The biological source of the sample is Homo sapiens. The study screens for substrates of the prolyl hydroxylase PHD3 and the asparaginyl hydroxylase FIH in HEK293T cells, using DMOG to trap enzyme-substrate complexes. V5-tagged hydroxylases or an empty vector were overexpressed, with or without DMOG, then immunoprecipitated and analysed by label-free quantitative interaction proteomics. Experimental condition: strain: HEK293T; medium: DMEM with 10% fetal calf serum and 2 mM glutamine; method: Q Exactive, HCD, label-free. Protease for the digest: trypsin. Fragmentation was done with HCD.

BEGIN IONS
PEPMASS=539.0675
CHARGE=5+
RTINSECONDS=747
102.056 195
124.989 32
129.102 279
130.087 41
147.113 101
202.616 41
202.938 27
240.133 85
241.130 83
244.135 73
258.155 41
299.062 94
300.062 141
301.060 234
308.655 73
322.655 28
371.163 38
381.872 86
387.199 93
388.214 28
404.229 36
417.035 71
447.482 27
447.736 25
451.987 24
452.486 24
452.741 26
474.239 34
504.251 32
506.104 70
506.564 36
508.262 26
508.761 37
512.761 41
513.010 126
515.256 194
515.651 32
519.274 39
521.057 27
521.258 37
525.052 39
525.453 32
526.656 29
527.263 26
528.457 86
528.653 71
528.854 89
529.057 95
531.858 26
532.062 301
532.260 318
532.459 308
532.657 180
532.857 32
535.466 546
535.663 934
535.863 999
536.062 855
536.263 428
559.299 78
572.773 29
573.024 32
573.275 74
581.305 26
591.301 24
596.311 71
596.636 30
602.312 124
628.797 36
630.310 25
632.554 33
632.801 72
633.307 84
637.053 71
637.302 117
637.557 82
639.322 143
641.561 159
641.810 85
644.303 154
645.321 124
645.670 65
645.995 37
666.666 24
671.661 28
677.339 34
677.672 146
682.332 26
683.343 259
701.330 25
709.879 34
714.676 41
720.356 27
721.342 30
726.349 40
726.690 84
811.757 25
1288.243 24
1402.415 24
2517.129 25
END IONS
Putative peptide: TREQENEEKEKEEKEKQDKEK
Certainty: very strong, 99%
Share of listed intensity explained: 55%
Backbone bonds with an ion: 16 of 20
Taxon: Homo sapiens
Precursor neutral mass: 2690.301 Da
Interpreted peaks:
147.113 → y1
519.274 → y4
388.214 → y6++
452.741 → y7++
581.305 → y9++
709.879 → y11++
559.299 → y13+++
602.312 → y14+++
645.321 → y15+++
683.343 → y16+++
726.349 → y17+++
258.155 → b2
387.199 → b3
515.256 → b4
644.303 → b5
322.655 → b5++
572.773 → b9++
701.330 → b11++
682.332 → b16+++
129.102 → y1-H2O
130.087 → y1-NH3
630.310 → y5-NH3
241.130 → b2-NH3
371.163 → b6-NH3++
535.466 → p-H2O^5
535.663 → p-NH3^5
102.056 → immonium E
535.863 → p-NH3^5 13C
536.062 → p-NH3^5 13C2
536.263 → p-NH3^5 13C3
726.690 → y17+++ 13C